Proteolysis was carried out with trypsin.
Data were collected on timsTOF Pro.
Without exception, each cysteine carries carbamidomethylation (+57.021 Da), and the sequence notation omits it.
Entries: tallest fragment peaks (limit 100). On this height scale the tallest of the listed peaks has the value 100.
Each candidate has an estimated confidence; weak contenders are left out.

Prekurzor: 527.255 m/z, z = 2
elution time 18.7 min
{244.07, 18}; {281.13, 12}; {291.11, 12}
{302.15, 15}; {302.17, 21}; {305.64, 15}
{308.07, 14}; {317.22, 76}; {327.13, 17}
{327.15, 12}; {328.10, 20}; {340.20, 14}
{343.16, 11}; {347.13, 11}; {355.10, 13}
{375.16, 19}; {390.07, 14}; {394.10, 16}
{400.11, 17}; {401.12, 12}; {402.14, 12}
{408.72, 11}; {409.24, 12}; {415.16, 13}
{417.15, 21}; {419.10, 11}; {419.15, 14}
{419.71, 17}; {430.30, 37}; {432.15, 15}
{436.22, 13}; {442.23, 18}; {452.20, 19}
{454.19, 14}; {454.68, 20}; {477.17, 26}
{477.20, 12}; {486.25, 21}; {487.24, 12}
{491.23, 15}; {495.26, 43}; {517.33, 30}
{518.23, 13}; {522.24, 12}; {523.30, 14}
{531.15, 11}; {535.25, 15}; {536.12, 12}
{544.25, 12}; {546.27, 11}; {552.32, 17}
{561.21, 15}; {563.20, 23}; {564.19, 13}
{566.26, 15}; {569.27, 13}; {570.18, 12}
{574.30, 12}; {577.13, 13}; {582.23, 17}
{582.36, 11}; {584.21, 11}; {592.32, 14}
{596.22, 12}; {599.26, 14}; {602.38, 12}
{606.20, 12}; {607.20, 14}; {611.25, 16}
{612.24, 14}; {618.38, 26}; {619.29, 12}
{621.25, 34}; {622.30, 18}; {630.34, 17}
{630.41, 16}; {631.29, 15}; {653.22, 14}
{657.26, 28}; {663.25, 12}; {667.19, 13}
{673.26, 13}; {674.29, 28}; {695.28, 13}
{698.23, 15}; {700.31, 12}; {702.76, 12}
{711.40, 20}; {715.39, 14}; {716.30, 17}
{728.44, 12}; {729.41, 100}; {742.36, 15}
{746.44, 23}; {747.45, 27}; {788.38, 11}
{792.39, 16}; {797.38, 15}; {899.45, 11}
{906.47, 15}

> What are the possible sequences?
M(+15.99)CQTSLGLK
Confidence: 99%

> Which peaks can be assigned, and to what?
* 729.41 = y(7)-17
* 317.22 = y(3)
* 495.26 = precursor-64(2+)
* 430.30 = y(4)
* 517.33 = y(5)
* 618.38 = y(6)
* 477.17 = CQTS internal
* 746.44 = y(7)
* 302.17 = TSL internal
* 244.07 = b(2)-64
* 906.47 = y(8)
* 308.07 = b(2)
* 728.44 = y(7)-18
* 606.20 = b(5)-18
* 419.10 = b(3)-17

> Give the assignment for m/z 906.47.
At m/z 906.47 the ion is y(8), which denotes the last 8 residues (CQTSLGLK), charge 1+.